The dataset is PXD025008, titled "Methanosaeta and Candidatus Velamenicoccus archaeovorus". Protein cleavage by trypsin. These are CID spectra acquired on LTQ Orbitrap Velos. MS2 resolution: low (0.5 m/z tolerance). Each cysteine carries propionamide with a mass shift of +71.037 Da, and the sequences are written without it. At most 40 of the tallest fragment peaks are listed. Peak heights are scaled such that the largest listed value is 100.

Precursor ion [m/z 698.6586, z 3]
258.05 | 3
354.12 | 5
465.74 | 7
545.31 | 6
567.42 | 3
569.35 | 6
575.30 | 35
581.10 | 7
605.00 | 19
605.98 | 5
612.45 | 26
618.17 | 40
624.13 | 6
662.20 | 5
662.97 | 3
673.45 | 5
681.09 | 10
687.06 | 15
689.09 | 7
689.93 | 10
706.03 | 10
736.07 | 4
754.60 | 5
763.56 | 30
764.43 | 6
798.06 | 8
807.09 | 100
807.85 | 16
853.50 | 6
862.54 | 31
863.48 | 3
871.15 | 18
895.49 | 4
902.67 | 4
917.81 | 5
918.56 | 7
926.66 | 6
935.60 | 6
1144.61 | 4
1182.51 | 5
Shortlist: {"[Gln->pyro-Glu]-QIEQSDSDYDKEKLQER": "secure, 99%"}
Molecular formula: C87H136N24O36 | Mass error: -0.4 ppm | Share of listed intensity explained: 54% | Bonds covered: 9 of 16 | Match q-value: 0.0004
What each peak is: 545.31 -> y_4, 673.45 -> y_5, 465.74 -> y_7^2, 605.00 -> y_9^2, 706.03 -> y_11^2, 763.56 -> y_12^2, 807.09 -> y_13^2, 871.15 -> y_14^2, 581.10 -> y_14^3, 935.60 -> y_15^2, 624.13 -> y_15^3, 354.12 -> b_3, 569.35 -> b_5, 798.06 -> y_13-H2O^2, 618.17 -> y_15-H2O^3